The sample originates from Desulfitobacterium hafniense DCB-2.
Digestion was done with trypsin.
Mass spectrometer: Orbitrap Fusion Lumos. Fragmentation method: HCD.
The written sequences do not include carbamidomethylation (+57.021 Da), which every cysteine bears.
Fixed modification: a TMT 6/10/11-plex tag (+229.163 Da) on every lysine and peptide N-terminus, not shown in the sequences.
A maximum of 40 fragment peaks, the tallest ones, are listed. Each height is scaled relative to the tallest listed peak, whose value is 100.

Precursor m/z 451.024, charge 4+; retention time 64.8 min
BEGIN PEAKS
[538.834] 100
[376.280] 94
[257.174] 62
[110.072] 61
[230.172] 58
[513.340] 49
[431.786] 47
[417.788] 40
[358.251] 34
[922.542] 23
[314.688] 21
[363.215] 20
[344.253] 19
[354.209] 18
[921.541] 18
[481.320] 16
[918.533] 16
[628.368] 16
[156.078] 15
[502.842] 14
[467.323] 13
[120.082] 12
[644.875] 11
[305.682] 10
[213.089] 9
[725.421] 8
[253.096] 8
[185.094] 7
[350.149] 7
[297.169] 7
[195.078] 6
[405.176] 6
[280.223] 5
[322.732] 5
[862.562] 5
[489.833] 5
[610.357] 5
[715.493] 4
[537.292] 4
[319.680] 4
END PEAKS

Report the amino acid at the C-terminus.
That is lysine (K).

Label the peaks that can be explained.
b6++ 538.83 | y1+ 376.28 | y2++ 257.17 | imm. H 110.07 | whole tag 230.17 | y2+ 513.34 | b4++ 431.79 | b3++ 358.25 | y3++ 314.69 | y4++ 363.22 | y4-H2O++ 354.21 | b5++ 481.32 | y3+ 628.37 | imm. F 120.08 | b8++ 644.88 | y3-H2O++ 305.68 | int(DP) 213.09 | y4+ 725.42 | int(DH) 253.10 | int(DP-CO) 185.09 | int(PDH) 350.15 | b2++ 322.73 | b4+ 862.56 | y3-H2O+ 610.36 | b3+ 715.49

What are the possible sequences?
KGAFVDPDHK
Probability: 99%
Close rivals: none in contention